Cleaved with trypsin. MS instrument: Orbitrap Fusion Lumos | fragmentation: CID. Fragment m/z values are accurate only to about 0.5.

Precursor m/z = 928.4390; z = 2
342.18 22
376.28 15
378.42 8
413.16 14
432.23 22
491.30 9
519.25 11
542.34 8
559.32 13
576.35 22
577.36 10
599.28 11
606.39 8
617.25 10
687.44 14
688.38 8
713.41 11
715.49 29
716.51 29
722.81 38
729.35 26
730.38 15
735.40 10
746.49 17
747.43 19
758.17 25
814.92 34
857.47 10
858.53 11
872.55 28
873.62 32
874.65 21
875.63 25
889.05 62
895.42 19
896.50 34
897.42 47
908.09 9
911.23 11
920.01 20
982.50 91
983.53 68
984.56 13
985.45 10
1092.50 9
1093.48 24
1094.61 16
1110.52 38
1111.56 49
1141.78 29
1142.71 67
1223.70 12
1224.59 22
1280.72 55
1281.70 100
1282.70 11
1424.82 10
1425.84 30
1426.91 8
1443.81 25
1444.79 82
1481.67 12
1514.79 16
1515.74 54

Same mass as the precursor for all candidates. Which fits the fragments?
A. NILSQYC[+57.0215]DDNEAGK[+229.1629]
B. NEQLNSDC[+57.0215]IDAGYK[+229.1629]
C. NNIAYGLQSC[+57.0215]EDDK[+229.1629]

Choice C, NNIAYGLQSC[+57.0215]EDDK[+229.1629]. b and y ions matched in the spectrum: 6 for A, 3 for B and 18 for C.

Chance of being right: 0.99
Fragment matches: 376.28 [y1 +K[+229.1629]], 491.30 [y2 +D], 606.39 [y3 +D], 735.40 [y4 +E], 895.42 [y5 +C[+57.0215]], 982.50 [y6 +S], 1110.52 [y7 +Q], 1223.70 [y8 +L], 1280.72 [y9 +G], 1443.81 [y10 +Y], 722.81 [y10++], 1514.79 [y11 +A], 758.17 [y11++], 342.18 [b3 +NNI], 413.16 [b4 +A], 576.35 [b5 +Y], 746.49 [b7 +GL], 1092.50 [y7-H2O], 559.32 [b5-NH3], 729.35 [b7-NH3], 857.47 [b8-NH3], 1093.48 [y7-NH3 or a10], 577.36 [b5 iso1], 730.38 [b7-NH3 iso1], 983.53 [y6 iso1]